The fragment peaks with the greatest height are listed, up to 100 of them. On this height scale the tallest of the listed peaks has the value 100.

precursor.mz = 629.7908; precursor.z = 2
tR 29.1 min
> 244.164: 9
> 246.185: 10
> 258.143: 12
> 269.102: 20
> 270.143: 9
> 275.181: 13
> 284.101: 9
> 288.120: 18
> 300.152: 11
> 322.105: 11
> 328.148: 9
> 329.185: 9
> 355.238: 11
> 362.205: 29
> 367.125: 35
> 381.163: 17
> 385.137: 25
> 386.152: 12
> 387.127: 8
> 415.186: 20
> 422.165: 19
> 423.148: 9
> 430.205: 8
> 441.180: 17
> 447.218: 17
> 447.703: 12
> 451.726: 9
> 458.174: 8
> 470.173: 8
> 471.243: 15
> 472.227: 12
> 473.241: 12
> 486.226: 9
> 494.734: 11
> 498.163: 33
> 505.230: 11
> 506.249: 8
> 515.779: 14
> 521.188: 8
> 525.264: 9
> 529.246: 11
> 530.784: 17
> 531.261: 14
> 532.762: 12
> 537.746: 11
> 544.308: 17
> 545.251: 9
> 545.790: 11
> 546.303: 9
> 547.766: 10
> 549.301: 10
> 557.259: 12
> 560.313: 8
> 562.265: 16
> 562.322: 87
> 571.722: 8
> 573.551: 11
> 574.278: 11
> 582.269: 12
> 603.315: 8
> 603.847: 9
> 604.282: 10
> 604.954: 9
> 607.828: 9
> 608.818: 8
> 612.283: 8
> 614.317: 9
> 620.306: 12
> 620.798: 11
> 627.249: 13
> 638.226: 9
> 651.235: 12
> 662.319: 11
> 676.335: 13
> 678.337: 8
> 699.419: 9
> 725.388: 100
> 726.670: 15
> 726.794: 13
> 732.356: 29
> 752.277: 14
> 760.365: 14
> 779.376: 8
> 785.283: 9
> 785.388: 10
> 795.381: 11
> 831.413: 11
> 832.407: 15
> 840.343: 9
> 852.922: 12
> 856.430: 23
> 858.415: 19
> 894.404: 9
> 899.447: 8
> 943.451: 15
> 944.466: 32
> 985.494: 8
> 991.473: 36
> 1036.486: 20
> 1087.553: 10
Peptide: EGESMYSISQK
Probability: 0.90
Other possibilities: n/a
Modified residues: none; Molecular formula: C52H83N13O21S; Theoretical neutral mass: 1257.5547 Da; Error: +9.8 ppm; Share of listed intensity explained: 24%; Cleavages seen: 5 of 10; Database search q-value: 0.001; Order not shown by the fragments: E1-E3, S7-I8, S9-K11
Peaks accounted for: 258.14 = y2-NH3, 288.12 = a3, 329.19 = internal ISQ, 362.21 = y3, 385.14 = b4-H2O, 472.23 = y8++, 544.31 = y5-H2O, 562.32 = y5, 725.39 = y6, 856.43 = y7, 943.45 = y8

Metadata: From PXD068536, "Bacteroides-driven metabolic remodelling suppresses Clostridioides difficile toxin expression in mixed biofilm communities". Source species: Phocaeicola dorei CL02T00C15. Conditions of this sample: strain: CL02T00C15; medium: SAB+ broth. The proteins had been digested by trypsin. The instrument used was timsTOF Pro.